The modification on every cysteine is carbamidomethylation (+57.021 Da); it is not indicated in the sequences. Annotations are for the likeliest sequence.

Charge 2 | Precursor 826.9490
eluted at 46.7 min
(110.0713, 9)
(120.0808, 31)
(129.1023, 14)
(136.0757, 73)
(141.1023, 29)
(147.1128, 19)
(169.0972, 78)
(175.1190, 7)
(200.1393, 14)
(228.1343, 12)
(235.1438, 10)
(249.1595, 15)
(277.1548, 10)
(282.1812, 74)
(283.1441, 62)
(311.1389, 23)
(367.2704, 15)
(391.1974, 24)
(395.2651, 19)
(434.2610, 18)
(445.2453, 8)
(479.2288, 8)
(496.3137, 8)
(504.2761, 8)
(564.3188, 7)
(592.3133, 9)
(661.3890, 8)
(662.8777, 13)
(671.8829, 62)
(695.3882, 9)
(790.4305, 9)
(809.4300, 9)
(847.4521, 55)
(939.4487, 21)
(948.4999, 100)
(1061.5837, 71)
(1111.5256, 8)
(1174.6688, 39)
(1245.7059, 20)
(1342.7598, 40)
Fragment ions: imm. F at 120.0808 | y1-H2O at 129.1023 | imm. Y at 136.0757 | internal PA-CO at 141.1023 | y1 at 147.1128 | internal PA at 169.0972 | internal QV-CO at 200.1393 | internal QV at 228.1343 | internal PAL at 282.1812 | a2 at 283.1441 | b2 at 311.1389 | internal PALL at 395.2651 | y4 at 434.2610 | b4 at 479.2288 | internal PALLT at 496.3137 | a5 at 564.3188 | b5 at 592.3133 | y6 at 661.3890 | y13-H2O²⁺ at 662.8777 | y13²⁺ at 671.8829 | y7 at 790.4305 | y8 at 847.4521 | y9 at 948.4999 | y10 at 1061.5837 | y11 at 1174.6688 | y12 at 1245.7059 | y13 at 1342.7598
Peptide call: YFPALLTGEQVSSLK (secure, 99%)
Mods: none
Precursor error: +0.8 ppm
Measured neutral mass: 1651.883 Da
Stretches of unproven order: Y1-F2, Q10-V11, S12-L14

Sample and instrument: The peptides result from digestion with trypsin. Fragmentation: HCD; instrument: Orbitrap Exploris 480.